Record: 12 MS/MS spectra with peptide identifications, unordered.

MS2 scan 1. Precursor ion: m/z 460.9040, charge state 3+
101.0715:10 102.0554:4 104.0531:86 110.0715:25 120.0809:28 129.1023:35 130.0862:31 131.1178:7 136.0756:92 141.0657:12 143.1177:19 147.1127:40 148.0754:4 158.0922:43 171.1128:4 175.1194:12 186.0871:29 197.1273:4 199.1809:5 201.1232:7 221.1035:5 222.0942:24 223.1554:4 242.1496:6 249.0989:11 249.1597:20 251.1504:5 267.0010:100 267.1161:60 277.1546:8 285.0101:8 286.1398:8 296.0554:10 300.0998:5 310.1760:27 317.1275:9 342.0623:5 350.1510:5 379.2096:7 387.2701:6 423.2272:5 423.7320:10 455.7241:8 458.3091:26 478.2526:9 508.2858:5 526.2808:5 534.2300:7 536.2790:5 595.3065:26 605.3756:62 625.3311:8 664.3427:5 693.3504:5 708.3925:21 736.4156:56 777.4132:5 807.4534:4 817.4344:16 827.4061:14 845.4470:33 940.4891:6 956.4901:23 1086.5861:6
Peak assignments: 101.0715 immonium Q, 104.0531 immonium M, 110.0715 immonium H, 129.1023 y1-H2O, 130.0862 y1-NH3, 136.0756 immonium Y, 143.1177 internal LG-CO, 147.1127 y1, 171.1128 internal LG, 223.1554 internal HL-CO, 242.1496 internal LQ, 249.1597 internal YL-CO, 251.1504 internal HL, 267.1161 a2, 277.1546 internal YL, 286.1398 internal LGD, 310.1760 y2, 379.2096 internal LQH, 423.2272 y7^2, 478.2526 y8-H2O^2, 595.3065 y5, 625.3311 y10^2, 708.3925 y6, 845.4470 y7, 956.4901 y8-NH3, 1086.5861 y9
Candidate: MYLQHLGDIYK (0.99)

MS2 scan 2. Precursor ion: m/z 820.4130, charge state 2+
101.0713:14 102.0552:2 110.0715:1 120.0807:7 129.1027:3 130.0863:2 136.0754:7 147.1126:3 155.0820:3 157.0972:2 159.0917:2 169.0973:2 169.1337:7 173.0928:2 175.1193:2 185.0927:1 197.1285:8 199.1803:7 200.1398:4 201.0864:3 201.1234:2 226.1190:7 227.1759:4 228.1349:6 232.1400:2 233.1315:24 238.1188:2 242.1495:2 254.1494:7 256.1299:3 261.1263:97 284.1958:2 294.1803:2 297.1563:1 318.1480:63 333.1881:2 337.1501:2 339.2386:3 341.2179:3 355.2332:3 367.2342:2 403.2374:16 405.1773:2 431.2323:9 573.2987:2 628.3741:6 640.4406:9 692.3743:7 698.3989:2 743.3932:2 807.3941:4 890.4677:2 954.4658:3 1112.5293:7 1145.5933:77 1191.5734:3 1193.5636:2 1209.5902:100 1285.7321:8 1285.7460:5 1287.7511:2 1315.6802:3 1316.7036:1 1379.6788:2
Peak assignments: 120.0807 immonium F, 157.0972 internal PS-CO, 175.1193 y1, 185.0927 internal PS, 197.1285 b2-CH4SO, 232.1400 y2, 233.1315 a2, 238.1188 internal PSA-H2O, 254.1494 b3-CH4SO, 256.1299 internal PSA, 261.1263 b2, 284.1958 internal LGL, 318.1480 b3, 333.1881 y3, 367.2342 b4-CH4SO, 403.2374 a4, 431.2323 b4, 628.3741 y6-CH4SO, 692.3743 y6, 807.3941 y7, 890.4677 y8-CH4SO, 954.4658 y8, 1112.5293 y10, 1145.5933 y11-CH4SO, 1191.5734 y11-H2O, 1209.5902 y11, 1379.6788 y13
Candidate: M(ox)LGLPSAFDVM(ox)LTGR (0.99)

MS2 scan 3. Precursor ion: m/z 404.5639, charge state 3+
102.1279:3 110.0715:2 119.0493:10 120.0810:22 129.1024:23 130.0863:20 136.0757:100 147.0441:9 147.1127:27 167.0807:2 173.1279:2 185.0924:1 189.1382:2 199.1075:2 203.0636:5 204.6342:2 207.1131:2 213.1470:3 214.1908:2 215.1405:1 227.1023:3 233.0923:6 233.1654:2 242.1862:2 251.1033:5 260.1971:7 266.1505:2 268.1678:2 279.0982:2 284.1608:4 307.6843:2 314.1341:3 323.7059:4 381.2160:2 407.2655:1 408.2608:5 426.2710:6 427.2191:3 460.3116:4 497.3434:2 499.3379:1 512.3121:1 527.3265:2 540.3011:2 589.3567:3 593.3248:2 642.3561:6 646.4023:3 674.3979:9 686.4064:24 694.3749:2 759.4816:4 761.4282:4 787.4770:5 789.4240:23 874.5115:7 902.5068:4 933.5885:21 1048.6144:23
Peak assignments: 120.0810 immonium F, 129.1024 y1-H2O, 130.0863 y1-NH3, 136.0757 immonium Y, 147.1127 y1, 242.1862 y2-H2O, 251.1033 a2, 260.1971 y2, 279.0982 b2, 407.2655 y3, 933.5885 y8, 1048.6144 y9
Candidate: YDGLRTVFIK (0.98)

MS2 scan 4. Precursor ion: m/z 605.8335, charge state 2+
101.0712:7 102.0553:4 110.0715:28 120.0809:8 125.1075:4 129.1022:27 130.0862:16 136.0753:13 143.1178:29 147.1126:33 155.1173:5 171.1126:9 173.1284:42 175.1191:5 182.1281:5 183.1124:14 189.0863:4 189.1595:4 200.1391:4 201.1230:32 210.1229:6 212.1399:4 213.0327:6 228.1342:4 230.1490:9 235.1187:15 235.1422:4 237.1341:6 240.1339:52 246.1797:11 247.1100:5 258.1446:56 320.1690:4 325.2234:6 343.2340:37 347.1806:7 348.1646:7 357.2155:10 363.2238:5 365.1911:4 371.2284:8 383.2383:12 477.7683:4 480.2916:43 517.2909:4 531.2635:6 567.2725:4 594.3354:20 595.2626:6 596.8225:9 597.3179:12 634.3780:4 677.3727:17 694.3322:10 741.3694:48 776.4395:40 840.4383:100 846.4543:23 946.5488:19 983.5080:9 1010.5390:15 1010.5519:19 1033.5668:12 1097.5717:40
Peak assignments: 110.0715 immonium H, 129.1022 y1-H2O, 130.0862 y1-NH3, 143.1178 internal GI-CO, 147.1126 y1, 171.1126 internal GI, 173.1284 a2, 183.1124 b2-H2O, 201.1230 b2, 230.1490 a3, 235.1187 internal PH, 237.1341 internal HV, 240.1339 b3-H2O, 246.1797 y2, 247.1100 internal VM(ox), 258.1446 b3, 343.2340 a4, 357.2155 internal SGIV, 371.2284 b4, 383.2383 y3, 480.2916 y4, 594.3354 y5, 596.8225 parent-H2O^2, 597.3179 parent-NH3^2, 677.3727 y6-CH4SO, 741.3694 y6, 776.4395 y7-CH4SO, 840.4383 y7, 946.5488 y9-CH4SO, 1010.5390 y9, 1097.5717 y10
Candidate: LSGIVM(ox)NPHVK (0.99)

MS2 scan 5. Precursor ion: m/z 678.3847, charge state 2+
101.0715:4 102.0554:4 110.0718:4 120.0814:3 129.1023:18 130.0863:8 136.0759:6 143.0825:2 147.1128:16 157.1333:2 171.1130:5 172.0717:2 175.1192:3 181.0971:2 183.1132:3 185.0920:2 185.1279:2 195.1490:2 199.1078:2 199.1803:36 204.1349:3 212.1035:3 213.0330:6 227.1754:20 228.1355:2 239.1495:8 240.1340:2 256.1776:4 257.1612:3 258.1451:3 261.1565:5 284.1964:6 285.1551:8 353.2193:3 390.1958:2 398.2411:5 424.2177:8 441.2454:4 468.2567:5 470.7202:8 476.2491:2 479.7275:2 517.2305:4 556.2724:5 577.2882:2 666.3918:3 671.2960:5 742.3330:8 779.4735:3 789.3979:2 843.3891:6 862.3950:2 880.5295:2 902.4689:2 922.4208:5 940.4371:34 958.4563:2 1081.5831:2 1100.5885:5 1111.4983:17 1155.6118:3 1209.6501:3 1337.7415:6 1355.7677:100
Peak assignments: 101.0715 immonium Q, 129.1023 y1-H2O, 130.0863 y1-NH3, 147.1128 y1, 239.1495 b2-NH3, 256.1776 b2, 257.1612 y2-H2O, 258.1451 y2-NH3, 468.2567 b4, 476.2491 y5, 577.2882 y6, 666.3918 b6, 779.4735 b7, 880.5295 b8, 1081.5831 b11, 1100.5885 y11, 1209.6501 b12, 1355.7677 parent
Candidate: VRPDVVLTGSGQK (0.90)

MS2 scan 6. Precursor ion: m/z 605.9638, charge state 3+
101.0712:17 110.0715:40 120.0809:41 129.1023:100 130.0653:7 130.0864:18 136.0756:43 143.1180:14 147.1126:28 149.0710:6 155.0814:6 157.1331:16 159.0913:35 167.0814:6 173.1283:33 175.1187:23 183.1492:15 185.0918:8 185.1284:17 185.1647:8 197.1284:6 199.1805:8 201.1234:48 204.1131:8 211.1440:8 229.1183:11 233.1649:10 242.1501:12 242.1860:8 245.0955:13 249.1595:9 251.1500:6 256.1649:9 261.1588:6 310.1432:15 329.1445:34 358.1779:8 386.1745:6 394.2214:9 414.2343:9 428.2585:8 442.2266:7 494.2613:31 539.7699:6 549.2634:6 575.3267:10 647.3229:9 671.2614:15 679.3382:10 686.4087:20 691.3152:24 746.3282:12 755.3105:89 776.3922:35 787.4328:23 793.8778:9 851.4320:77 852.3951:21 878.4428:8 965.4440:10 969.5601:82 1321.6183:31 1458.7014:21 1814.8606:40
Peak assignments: 101.0712 immonium Q, 110.0715 immonium H, 129.1023 y1-H2O, 130.0864 y1-NH3, 136.0756 immonium Y, 147.1126 y1, 197.1284 b2-CH4SO, 358.1779 internal LPM(ox), 494.2613 y4, 691.3152 b6-CH4SO, 755.3105 b6, 787.4328 y7-CH4SO, 851.4320 y7, 965.4440 b8
Candidate: M(ox)LNHQDPLPM(ox)LPSYK (0.90)

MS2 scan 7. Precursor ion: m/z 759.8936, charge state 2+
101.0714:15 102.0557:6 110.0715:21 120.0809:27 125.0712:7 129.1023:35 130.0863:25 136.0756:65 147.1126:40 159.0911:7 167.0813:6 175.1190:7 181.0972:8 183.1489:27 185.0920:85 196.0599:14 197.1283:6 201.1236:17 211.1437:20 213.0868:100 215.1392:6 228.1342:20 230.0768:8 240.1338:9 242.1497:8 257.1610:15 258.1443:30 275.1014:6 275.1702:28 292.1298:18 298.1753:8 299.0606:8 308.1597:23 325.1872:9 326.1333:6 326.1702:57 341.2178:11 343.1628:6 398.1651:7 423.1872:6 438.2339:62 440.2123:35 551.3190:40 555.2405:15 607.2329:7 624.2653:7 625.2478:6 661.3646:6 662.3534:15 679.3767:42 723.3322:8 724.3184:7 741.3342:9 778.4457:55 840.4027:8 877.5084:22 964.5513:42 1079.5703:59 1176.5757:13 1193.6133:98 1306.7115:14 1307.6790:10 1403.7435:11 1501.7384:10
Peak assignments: 101.0714 immonium Q, 129.1023 y1-H2O, 130.0863 y1-NH3, 136.0756 immonium Y, 147.1126 y1, 183.1489 internal PL-CO, 185.0920 a2, 211.1437 internal PL, 213.0868 b2, 228.1342 internal LN, 230.0768 internal ND, 242.1497 internal QL, 257.1610 y2-H2O, 258.1443 y2-NH3, 275.1702 y2, 292.1298 internal YQ, 298.1753 a3, 308.1597 b3-H2O, 325.1872 internal PLN, 326.1702 b3, 341.2178 internal VQL, 343.1628 internal LND, 423.1872 b4-NH3, 438.2339 y3, 440.2123 b4, 551.3190 y4, 555.2405 b5, 624.2653 b6-H2O, 625.2478 b6-NH3, 662.3534 y5-NH3, 679.3767 y5, 723.3322 b7-H2O, 724.3184 b7-NH3, 741.3342 b7, 778.4457 y6, 840.4027 b8, 877.5084 y7, 964.5513 y8, 1079.5703 y9, 1176.5757 y10-NH3, 1193.6133 y10, 1306.7115 y11, 1403.7435 y12
Candidate: DPLNDSVVQLYQK (0.99)

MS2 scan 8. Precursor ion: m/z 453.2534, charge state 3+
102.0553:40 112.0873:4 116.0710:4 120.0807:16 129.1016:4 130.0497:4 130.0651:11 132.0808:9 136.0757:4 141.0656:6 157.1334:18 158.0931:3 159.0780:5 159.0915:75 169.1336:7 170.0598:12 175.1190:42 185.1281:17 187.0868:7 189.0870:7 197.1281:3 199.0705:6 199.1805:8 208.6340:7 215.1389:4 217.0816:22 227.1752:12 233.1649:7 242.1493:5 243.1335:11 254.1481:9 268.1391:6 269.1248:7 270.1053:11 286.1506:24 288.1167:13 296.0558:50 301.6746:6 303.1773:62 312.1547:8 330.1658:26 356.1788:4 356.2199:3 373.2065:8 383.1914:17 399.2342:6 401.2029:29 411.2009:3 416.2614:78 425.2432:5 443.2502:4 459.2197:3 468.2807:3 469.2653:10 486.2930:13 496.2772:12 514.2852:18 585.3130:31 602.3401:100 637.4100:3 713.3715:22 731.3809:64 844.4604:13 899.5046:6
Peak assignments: 102.0553 immonium E, 112.0873 immonium R-NH3, 141.0656 internal AS-H2O, 157.1334 a2, 158.0931 y1-NH3, 159.0780 internal AS, 159.0915 immonium W, 175.1190 y1, 185.1281 b2, 189.0870 internal SE-CO, 199.0705 internal SE-H2O, 199.1805 internal LL-CO, 208.6340 y3^2, 215.1389 internal EL-CO, 217.0816 internal SE, 227.1752 internal LL, 242.1493 internal IQ, 243.1335 internal EL, 254.1481 b3-H2O, 286.1506 y2-NH3, 288.1167 internal ASE, 301.6746 y4^2, 303.1773 y2, 312.1547 internal SEL-H2O, 330.1658 internal SEL, 356.2199 internal ELL, 373.2065 a4, 383.1914 b4-H2O, 399.2342 y3-NH3, 401.2029 b4, 416.2614 y3, 443.2502 internal SELL, 486.2930 a5, 496.2772 b5-H2O, 514.2852 b5, 585.3130 y4-NH3, 602.3401 y4, 713.3715 y5-H2O, 731.3809 y5, 844.4604 y6
Candidate: LASELLEWIQR (0.99)

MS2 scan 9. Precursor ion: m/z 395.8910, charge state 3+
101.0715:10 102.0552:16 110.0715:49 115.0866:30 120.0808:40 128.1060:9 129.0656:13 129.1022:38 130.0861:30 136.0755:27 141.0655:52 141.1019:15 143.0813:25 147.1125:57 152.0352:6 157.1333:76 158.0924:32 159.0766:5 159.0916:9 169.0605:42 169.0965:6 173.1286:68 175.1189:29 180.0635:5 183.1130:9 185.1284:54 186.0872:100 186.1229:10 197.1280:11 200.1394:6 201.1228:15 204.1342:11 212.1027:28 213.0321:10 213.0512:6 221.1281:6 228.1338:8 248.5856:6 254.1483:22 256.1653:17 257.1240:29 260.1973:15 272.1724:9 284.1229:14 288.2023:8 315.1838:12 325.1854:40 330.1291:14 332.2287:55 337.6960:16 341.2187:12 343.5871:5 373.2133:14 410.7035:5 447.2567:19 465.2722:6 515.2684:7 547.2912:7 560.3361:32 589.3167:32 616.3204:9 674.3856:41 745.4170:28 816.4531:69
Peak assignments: 101.0715 a1, 102.0552 immonium E, 158.0924 y1-NH3, 175.1189 y1, 257.1240 b2, 373.2133 y6^2, 465.2722 y8^2, 745.4170 y6, 816.4531 y7
Candidate: QQLAKLAEER (0.90)

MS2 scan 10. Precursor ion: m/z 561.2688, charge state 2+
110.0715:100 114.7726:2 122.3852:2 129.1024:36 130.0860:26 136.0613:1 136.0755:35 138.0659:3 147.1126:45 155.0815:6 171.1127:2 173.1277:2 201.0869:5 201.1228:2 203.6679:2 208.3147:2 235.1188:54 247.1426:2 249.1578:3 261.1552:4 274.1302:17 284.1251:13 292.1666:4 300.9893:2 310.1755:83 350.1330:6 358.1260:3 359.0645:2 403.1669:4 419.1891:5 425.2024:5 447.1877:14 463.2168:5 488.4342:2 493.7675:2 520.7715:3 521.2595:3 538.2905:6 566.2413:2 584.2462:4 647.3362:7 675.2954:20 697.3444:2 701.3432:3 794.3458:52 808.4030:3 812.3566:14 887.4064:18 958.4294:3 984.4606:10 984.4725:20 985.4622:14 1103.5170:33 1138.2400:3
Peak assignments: 110.0715 immonium H, 129.1024 y1-H2O, 130.0860 y1-NH3, 136.0755 immonium Y, 147.1126 y1, 155.0815 internal PG, 235.1188 b2, 274.1302 b3-H2O, 284.1251 internal PGE, 292.1666 y2-H2O, 310.1755 y2, 350.1330 internal GEY, 425.2024 y3, 447.1877 internal PGEY, 463.2168 internal GEYI, 521.2595 y4-NH3, 538.2905 y4, 584.2462 b5, 675.2954 internal PGEYID, 701.3432 y5, 794.3458 b7-H2O, 812.3566 b7, 887.4064 y7, 984.4725 y8
Candidate: HPGEYIDYK (0.99)

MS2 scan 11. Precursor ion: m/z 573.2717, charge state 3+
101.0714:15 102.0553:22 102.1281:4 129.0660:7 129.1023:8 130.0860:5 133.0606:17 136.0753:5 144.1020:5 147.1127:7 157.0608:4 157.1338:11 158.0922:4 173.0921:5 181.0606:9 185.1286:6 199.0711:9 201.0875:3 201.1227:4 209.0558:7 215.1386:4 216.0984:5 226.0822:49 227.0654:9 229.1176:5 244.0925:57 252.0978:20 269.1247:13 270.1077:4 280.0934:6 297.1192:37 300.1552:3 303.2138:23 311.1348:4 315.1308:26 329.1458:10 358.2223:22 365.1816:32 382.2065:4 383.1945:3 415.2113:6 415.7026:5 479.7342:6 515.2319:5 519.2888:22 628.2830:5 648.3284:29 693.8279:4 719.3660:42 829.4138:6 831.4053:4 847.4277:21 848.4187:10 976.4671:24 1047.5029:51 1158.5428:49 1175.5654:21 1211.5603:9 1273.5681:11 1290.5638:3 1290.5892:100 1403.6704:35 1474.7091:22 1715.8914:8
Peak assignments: 101.0714 immonium Q, 102.0553 a1, 129.1023 y1-H2O, 130.0860 y1-NH3, 147.1127 y1, 157.1338 internal AL-CO, 173.0921 internal AE-CO, 185.1286 internal AL, 201.0875 internal AE, 201.1227 internal LD-CO, 216.0984 a2, 226.0822 b2-H2O, 227.0654 b2-NH3, 229.1176 internal LD, 244.0925 b2, 297.1192 b3-H2O, 300.1552 internal ALD, 303.2138 y2, 311.1348 internal QAE-H2O, 315.1308 b3, 329.1458 internal QAE, 415.2113 y7-H2O^2, 415.7026 y7-NH3^2, 479.7342 y8-H2O^2, 519.2888 y4, 648.3284 y5, 693.8279 y12-NH3^2, 719.3660 y6, 829.4138 y7-H2O, 847.4277 y7, 976.4671 y8, 1047.5029 y9, 1158.5428 y10-NH3, 1175.5654 y10, 1273.5681 y11-NH3, 1290.5892 y11, 1403.6704 y12, 1474.7091 y13
Candidate: ENALDQAEQAETDRK (0.99)

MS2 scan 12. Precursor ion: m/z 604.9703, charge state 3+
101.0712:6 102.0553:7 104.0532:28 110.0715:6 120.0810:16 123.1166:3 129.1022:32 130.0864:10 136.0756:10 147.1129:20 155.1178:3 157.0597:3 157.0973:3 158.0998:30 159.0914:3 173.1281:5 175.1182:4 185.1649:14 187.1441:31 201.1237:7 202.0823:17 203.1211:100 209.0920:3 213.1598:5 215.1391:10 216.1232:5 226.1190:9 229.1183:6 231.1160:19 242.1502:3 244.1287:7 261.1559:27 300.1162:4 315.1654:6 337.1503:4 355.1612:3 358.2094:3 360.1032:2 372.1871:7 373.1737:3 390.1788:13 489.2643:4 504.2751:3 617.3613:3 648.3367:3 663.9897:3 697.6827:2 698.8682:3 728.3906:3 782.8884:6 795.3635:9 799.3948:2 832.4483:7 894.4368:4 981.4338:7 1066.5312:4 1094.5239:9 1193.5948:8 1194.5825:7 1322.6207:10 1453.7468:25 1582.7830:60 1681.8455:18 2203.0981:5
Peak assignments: 102.0553 immonium E, 104.0532 immonium M, 120.0810 immonium F, 129.1022 y1-H2O, 130.0864 y1-NH3, 147.1129 y1, 185.1649 internal IV-CO, 187.1441 internal TI-CO, 201.1237 internal VE-CO, 203.1211 a2, 213.1598 internal IV, 215.1391 internal TI, 229.1183 internal VE, 231.1160 b2, 244.1287 y2-NH3, 261.1559 y2, 372.1871 y3-H2O, 373.1737 y3-NH3, 489.2643 y4, 698.8682 y12^2, 782.8884 y14-H2O^2, 1453.7468 y13, 1582.7830 y14, 1681.8455 y15
Candidate: MVEGFFDRGATIVENK (0.90)

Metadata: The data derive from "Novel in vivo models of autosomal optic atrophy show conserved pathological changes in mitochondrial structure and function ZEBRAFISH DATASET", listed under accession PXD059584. Source species: Danio rerio. 25 larval heads lysed in LYSE buffer with beads and sonication; iST kit (PreOmics) digestion; C18 nano-LC (Ultimate 3000 RSLCnano) on Q Exactive, HCD; MaxQuant label-free quantification. Digested with trypsin. What were the spectra measured on? Q Exactive. Where isotope peaks gave a fragment's charge, it was converted to its singly charged m/z.